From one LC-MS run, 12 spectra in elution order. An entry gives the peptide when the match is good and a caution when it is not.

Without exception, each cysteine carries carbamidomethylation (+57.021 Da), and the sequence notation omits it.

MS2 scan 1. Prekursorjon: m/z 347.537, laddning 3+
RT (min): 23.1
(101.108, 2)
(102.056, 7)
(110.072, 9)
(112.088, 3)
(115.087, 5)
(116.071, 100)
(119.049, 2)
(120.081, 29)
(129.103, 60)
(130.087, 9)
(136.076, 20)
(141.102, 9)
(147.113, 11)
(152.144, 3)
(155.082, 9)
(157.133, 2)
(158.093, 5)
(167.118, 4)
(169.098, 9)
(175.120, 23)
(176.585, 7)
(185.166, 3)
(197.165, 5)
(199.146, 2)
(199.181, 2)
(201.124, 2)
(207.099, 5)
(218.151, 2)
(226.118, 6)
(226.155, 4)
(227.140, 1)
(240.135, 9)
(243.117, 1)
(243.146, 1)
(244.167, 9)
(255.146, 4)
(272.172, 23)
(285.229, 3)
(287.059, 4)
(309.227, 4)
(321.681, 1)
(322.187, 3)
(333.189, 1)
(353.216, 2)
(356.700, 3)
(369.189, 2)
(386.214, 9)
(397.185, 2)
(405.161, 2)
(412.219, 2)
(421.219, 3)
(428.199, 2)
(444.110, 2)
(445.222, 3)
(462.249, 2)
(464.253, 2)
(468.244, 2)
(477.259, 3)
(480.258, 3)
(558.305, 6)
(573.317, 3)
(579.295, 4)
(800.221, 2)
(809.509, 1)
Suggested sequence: KMANKPAALP (0.60); other (0.40)
Identified fragments: a1+ 101.11 | y1+ 116.07 | internal PAA 240.14 | b2-NH3+ 243.12 | y4-H2O+ 353.22 | b4-NH3+ 428.20 | b4+ 445.22 | b5+ 573.32

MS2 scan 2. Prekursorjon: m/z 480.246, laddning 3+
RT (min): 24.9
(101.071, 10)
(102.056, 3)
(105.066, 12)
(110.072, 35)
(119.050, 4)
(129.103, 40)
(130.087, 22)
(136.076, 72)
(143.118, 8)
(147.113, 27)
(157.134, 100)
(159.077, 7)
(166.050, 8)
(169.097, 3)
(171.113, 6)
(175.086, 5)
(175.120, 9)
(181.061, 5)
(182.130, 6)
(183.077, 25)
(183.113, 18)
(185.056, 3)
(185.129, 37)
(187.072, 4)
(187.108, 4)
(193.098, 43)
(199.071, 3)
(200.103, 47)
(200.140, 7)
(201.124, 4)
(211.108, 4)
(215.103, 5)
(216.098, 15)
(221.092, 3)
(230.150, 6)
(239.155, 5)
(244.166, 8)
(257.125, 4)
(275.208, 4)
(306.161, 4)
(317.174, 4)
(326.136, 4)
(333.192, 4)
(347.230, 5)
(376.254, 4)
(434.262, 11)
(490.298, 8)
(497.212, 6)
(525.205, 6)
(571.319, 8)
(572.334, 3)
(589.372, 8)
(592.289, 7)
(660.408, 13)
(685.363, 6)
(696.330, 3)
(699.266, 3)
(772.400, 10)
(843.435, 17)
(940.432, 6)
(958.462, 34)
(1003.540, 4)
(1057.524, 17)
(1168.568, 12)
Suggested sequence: GYSQDDIAVNTKK (0.99)
Bond coverage: 8 of 12
Identified fragments: immonium Q 101.07 | y1-H2O+ 129.10 | y1-NH3+ 130.09 | immonium Y 136.08 | y1+ 147.11 | a2+ 193.10 | b2+ 221.09 | y2+ 275.21 | y3+ 376.25 | y4+ 490.30 | y5-NH3+ 572.33 | y5+ 589.37 | y6+ 660.41 | y9+ 1003.54
Likely interfering peptide: ALAQVDASNHSSLK [z=3] - b2+ 185.13 | y3+ 347.23 | y4+ 434.26 | y5+ 571.32 | y6+ 685.36 | y7+ 772.40 | y8+ 843.44 | y9+ 958.46 | y10+ 1057.52

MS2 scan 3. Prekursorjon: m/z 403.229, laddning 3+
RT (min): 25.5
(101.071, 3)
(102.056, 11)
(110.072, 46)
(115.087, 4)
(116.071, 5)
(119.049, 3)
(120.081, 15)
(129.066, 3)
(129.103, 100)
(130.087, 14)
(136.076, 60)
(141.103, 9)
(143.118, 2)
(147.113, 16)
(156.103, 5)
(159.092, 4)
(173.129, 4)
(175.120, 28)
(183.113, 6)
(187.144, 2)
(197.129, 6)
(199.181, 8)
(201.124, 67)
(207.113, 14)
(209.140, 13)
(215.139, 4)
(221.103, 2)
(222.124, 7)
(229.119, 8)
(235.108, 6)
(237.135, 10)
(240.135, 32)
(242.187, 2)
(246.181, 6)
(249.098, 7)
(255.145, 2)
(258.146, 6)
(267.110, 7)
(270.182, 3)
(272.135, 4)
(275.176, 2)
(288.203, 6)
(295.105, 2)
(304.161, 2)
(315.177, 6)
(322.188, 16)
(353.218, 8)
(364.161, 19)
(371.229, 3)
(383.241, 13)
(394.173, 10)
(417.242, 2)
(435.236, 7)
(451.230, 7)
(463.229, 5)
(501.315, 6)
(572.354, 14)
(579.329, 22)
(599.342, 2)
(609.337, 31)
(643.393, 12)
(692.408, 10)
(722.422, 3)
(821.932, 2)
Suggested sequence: DLEKIPEHVK (0.90)
Bond coverage: 6 of 9
Identified fragments: immonium E 102.06 | immonium H 110.07 | y1-H2O+ 129.10 | y1-NH3+ 130.09 | y1+ 147.11 | a2+ 201.12 | b2+ 229.12 | y2+ 246.18 | internal LEK-H2O 353.22 | internal PEH 364.16 | internal LEK 371.23 | y3+ 383.24 | internal PEHV 463.23 | b5+ 599.34 | y5+ 609.34 | y6+ 722.42

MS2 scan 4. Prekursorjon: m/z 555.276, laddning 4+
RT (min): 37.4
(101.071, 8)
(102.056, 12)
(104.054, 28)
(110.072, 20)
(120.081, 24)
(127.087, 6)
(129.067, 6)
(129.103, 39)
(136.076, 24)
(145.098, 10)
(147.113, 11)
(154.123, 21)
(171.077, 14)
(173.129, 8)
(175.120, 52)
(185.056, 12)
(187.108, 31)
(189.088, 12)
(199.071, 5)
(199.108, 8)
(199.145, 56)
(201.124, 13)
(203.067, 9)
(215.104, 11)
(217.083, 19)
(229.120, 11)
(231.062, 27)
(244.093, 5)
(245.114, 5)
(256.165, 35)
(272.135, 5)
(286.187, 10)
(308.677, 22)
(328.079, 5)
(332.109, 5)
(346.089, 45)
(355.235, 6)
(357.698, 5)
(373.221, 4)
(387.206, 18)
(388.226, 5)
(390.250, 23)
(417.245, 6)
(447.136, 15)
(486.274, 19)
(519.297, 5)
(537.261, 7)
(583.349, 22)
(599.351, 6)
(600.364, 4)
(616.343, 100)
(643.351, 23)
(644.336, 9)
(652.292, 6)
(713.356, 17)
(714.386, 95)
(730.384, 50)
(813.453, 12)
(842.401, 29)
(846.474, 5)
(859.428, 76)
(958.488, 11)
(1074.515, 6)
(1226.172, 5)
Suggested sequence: not identified

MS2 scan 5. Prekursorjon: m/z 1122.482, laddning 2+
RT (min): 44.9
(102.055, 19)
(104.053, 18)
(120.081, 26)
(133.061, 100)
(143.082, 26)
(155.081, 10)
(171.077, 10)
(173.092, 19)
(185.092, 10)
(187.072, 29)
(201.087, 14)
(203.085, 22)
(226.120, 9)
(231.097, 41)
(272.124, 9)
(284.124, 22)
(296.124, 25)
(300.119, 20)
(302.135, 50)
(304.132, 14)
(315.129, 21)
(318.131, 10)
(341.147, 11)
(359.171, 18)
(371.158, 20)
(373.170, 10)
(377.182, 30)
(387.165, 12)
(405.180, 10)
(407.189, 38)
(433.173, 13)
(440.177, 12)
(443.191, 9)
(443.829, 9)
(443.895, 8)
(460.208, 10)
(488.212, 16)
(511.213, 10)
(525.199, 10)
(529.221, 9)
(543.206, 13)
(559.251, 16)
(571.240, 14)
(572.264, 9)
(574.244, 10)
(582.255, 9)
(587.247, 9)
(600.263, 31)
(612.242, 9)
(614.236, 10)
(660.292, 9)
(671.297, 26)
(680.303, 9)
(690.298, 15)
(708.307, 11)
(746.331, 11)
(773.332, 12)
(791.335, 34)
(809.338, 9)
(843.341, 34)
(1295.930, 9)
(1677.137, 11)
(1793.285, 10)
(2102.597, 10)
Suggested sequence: no peptide assigned

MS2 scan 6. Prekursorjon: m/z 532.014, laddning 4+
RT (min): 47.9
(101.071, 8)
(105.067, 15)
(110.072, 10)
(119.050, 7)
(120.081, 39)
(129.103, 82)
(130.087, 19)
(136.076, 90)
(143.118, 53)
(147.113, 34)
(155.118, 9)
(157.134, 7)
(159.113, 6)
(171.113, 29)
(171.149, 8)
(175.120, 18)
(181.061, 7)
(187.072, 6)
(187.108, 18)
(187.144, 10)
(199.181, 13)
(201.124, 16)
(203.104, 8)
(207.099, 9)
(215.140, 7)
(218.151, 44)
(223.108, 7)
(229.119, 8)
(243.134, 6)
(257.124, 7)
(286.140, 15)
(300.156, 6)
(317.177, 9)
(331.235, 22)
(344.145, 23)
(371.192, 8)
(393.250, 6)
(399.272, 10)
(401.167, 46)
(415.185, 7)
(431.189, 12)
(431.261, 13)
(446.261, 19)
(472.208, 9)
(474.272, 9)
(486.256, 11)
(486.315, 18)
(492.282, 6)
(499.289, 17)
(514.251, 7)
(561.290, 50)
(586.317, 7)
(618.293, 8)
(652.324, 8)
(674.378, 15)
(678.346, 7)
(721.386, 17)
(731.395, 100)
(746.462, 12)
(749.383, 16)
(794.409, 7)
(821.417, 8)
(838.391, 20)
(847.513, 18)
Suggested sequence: VLQEFNGEGDYTVNEVIAK (0.15); MWVEKADEDVKEDVLYR (0.15); other (0.70)
Identified fragments for the leading candidate: immonium Q 101.07 | immonium F 120.08 | y1-H2O+ 129.10 | y1-NH3+ 130.09 | immonium Y 136.08 | y1+ 147.11 | y2-NH3+ 201.12 | y2+ 218.15 | y3+ 331.24 | internal LQE 371.19
Likely interfering peptide: YSKLEGALGIDDIAK [z=3] - y4+ 446.26 | b4+ 492.28 | y5+ 561.29 | b6+ 678.35 | y7+ 731.40 | b7+ 749.38

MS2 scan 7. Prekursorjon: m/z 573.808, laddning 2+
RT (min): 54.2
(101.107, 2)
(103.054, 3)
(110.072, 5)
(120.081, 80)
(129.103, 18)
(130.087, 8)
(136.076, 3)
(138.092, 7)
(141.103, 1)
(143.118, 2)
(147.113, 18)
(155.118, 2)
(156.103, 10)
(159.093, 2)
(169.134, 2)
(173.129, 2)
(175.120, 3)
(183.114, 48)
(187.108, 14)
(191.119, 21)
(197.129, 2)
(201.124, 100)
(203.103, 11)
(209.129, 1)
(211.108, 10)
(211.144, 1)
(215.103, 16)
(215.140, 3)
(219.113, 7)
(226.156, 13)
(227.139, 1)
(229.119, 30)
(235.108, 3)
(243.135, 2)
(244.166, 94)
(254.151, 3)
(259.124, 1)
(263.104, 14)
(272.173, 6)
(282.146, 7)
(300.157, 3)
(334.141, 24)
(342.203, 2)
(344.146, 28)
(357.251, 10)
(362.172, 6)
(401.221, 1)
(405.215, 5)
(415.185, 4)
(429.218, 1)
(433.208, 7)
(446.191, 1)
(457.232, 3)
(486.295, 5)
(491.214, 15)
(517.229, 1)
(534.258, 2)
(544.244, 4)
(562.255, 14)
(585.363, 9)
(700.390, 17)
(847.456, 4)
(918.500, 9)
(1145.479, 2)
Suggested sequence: (ac)-DKFEEVLPK (0.70); other (0.30)
Identified fragments: immonium K 101.11 | immonium F 120.08 | y1-H2O+ 129.10 | y1-NH3+ 130.09 | y1+ 147.11 | y2-H2O+ 226.16 | y2-NH3+ 227.14 | y2+ 244.17 | internal EVL 342.20 | y3+ 357.25 | a3+ 405.22 | b3+ 433.21 | a4+ 534.26 | b4-H2O+ 544.24 | b4+ 562.26 | y5+ 585.36

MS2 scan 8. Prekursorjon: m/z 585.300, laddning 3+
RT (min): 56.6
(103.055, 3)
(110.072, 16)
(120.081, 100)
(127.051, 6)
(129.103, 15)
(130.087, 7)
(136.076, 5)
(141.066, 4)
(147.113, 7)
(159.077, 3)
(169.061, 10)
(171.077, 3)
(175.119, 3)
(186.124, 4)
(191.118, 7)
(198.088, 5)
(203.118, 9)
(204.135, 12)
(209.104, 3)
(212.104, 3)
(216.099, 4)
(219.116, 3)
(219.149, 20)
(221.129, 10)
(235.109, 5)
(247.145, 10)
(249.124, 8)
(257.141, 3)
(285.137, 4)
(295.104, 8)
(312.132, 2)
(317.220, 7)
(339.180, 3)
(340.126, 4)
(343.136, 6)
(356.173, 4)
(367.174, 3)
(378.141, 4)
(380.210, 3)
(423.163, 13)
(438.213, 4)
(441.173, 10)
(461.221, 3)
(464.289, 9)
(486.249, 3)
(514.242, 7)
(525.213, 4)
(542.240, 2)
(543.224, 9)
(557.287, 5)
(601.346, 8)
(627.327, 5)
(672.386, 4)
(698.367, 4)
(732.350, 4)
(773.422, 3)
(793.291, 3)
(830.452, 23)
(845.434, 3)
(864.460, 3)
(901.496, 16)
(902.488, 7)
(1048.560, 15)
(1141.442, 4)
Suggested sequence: no confident match
Several fragments fit a peptide of similar m/z: EGGNTFVFAGTAHFLGK [z=3] - y1+ 147.11 | y2+ 204.14 | y3+ 317.22 | y4+ 464.29 | y5+ 601.35 | y6+ 672.39 | y8+ 830.45 | y10+ 1048.56

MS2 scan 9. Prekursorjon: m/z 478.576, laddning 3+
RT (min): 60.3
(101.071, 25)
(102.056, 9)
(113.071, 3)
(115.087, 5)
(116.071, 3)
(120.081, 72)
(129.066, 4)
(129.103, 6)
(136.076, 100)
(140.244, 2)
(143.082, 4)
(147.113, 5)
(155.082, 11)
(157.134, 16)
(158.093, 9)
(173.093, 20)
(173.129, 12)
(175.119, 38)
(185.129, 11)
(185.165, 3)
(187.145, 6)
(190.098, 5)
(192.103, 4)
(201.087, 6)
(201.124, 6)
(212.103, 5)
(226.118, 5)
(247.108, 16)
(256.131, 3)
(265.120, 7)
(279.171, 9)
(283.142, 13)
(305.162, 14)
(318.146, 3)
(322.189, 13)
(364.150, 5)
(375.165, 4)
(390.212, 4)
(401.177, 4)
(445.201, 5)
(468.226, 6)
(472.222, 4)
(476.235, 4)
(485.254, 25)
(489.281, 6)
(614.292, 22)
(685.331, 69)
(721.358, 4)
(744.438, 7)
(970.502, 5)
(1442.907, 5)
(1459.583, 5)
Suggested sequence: GAYTATAIAEYFR (0.99)
Bond coverage: 7 of 12
Identified fragments: a2+ 101.07 | immonium E 102.06 | immonium F 120.08 | b2+ 129.07 | immonium Y 136.08 | internal TA-H2O 155.08 | internal AI-CO 157.13 | y1-NH3+ 158.09 | internal TA 173.09 | y1+ 175.12 | internal AI 185.13 | internal AE 201.09 | internal YT-H2O 247.11 | internal YT 265.12 | y2-NH3+ 305.16 | y2+ 322.19 | internal AEY 364.15 | b4-H2O+ 375.17 | y3-NH3+ 468.23 | y3+ 485.25 | y4+ 614.29 | y5+ 685.33 | y8+ 970.50

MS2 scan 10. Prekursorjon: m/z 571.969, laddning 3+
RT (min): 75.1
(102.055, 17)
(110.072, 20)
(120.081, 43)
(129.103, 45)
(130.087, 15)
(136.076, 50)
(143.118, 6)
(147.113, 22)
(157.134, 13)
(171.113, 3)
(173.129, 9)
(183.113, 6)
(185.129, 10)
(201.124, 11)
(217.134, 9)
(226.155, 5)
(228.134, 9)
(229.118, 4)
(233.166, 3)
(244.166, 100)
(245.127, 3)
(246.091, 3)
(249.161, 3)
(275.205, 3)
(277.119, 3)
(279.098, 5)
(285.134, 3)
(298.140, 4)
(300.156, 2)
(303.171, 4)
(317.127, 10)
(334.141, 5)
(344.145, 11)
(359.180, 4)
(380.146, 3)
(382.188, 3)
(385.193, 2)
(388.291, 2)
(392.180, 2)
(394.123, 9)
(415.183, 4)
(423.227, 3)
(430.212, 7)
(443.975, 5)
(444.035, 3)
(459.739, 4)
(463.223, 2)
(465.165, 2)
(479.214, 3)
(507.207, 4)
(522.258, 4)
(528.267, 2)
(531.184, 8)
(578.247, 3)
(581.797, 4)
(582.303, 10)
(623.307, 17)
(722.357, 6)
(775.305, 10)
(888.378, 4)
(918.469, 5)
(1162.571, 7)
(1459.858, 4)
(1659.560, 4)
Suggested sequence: none found

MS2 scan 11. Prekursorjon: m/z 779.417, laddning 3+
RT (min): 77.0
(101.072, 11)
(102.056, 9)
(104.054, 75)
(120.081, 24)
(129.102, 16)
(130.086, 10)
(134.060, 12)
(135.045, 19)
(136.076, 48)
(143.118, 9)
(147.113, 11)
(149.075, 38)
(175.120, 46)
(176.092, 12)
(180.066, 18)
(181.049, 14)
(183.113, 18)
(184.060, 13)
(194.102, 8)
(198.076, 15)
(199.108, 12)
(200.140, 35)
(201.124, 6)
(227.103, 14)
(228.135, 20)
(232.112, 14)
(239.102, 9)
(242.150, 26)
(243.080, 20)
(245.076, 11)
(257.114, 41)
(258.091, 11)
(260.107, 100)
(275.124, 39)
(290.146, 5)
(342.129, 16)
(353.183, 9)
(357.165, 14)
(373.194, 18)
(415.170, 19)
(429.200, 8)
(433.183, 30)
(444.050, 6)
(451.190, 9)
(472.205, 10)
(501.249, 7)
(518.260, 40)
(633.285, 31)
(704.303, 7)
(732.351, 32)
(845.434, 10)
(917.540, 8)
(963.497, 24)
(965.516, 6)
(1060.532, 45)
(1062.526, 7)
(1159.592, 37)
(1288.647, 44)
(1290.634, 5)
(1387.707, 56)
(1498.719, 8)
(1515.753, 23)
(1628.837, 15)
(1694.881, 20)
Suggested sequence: none found

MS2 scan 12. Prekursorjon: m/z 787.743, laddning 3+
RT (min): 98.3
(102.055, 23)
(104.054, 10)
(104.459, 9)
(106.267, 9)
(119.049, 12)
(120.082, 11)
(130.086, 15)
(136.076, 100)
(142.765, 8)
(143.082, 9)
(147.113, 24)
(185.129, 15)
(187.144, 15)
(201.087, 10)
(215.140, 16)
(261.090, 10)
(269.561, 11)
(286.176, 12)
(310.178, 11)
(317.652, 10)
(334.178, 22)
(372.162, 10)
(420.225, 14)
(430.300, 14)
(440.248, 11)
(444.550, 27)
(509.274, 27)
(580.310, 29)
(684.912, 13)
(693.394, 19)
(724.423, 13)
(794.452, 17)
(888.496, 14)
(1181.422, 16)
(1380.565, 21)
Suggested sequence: YGLLAIEMEAAELYTLAAQYK (0.90)
Bond coverage: 7 of 20
Identified fragments: immonium E 102.06 | immonium M 104.05 | y1-NH3+ 130.09 | immonium Y 136.08 | internal AA 143.08 | y1+ 147.11 | internal LA 185.13 | internal TL-CO 187.14 | internal EA 201.09 | internal TL 215.14 | internal EM 261.09 | internal TLA 286.18 | y2+ 310.18 | b3+ 334.18 | y3-H2O+ 420.23 | y4+ 509.27 | y5+ 580.31 | y6+ 693.39 | y7+ 794.45

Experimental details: Sample conditions: material: cell pellet. Digestion protease: trypsin. The measurements were made on Q Exactive.